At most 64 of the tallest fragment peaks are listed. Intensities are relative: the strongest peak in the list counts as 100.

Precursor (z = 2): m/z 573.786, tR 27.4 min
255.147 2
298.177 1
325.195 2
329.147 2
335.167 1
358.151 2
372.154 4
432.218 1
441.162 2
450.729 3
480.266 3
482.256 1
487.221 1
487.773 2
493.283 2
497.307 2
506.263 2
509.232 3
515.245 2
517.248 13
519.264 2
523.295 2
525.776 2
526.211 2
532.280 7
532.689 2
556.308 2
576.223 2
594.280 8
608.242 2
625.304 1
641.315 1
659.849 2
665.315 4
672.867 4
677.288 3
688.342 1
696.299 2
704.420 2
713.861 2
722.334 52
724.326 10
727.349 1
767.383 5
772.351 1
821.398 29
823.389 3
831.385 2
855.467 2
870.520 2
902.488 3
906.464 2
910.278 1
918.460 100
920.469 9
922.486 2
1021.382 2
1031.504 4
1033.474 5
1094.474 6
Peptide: IDPVGAC(cam)VGMK
Certainty: near certain
Alternatives: n/a
Mods: carbamidomethylation on C7
Calculated mass: 1145.5573 Da
Bond coverage: 6 of 10
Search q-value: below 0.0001
Protein's organism: Flavobacterium johnsoniae
Neutral mass: 1145.557 Da
Order not fixed by the main ion series: C7-K11
Peak annotations: a3 at 298.177; b5 at 482.256; y10++ at 517.248; y5 at 594.280; y6 at 665.315; y7 at 722.334; y8 at 821.398; y9 at 918.460; y10 at 1033.474

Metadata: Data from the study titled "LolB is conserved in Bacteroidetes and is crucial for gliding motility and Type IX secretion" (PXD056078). The sample originates from Flavobacterium johnsoniae. The enzyme used for digestion was trypsin. Instrument used: timsTOF Pro.